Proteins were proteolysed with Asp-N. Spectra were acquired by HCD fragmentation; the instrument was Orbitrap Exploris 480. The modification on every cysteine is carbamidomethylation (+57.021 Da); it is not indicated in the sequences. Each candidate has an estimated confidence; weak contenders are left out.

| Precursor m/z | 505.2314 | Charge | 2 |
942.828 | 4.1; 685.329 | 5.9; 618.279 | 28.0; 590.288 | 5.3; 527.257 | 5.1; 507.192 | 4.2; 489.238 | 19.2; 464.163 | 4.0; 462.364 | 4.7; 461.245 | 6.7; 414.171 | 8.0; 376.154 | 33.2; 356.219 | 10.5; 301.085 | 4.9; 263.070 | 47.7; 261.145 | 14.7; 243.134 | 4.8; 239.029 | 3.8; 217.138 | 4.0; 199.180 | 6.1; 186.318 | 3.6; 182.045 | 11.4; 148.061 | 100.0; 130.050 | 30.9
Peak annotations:
ion	m/z
y1 +E	148.061
y2 +L	261.145
b2 +DM[+15.9949]	263.070
b3 +L	376.154
b4 +L	489.238
b5 +E	618.279
y1-H2O	130.050
y2-H2O	243.134
a4	461.245
a5	590.288
LLE internal	356.219
Putative peptide: DM[+15.9949]LLEMLE
Estimated probability: 0.99
Elemental formula: C42H72N8O16S2 | Theoretical neutral mass: 1008.4508 Da | Precursor error: -2.5 ppm | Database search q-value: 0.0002 | Order not shown by the fragments: D1-M2